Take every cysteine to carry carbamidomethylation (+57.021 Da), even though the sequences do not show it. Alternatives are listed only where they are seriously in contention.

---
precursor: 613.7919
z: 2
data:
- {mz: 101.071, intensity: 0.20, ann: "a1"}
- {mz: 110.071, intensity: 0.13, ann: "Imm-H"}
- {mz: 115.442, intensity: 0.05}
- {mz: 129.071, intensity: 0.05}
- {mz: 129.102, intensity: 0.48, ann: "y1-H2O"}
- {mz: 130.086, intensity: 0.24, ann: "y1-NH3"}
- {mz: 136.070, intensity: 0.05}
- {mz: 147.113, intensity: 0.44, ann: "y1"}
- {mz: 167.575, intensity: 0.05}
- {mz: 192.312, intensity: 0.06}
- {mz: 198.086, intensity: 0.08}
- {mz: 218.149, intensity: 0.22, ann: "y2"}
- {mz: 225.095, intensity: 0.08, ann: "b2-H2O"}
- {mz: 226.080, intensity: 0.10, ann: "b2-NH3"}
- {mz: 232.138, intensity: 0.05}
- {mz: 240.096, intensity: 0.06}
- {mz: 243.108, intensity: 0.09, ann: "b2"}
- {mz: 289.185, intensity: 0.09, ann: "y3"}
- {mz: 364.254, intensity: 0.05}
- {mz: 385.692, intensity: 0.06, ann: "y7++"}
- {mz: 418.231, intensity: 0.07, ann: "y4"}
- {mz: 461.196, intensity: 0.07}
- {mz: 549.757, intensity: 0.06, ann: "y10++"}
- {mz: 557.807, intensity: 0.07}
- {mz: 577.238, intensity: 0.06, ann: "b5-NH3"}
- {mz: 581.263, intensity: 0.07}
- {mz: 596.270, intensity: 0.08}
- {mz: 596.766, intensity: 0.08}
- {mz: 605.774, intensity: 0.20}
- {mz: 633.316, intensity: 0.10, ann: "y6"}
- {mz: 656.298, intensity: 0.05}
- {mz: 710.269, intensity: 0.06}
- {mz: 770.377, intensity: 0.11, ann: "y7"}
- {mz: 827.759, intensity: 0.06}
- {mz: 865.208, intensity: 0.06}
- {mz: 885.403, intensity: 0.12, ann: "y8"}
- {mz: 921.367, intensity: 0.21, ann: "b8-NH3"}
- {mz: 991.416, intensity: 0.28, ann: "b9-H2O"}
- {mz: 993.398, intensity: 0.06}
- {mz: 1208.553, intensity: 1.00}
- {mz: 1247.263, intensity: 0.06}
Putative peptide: QNVDHSQEAAK (prob. 99%)
Modifications: none
Monoisotopic mass: 1225.5687 Da
Share of listed intensity explained: 57%
Source protein: Sulfhydryl oxidase 1 (QSOX1, O00391)
Measured neutral mass: 1225.569 Da
Stretches of unproven order: S6-Q7

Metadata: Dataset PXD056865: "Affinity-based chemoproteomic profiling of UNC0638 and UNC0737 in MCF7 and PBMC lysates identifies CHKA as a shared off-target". Source species: Homo sapiens. Conditions of this sample: strain: peripheral blood mononuclear cells; material: whole cell lysate; extract: affinity pull-down on immobilised UNC0965 (biotinylated UNC0638). The digest was prepared with trypsin. Mass spectrometer: Q Exactive. These are deconvoluted peaks, so an ion of higher charge, the precursor included, can appear at its 1+ m/z.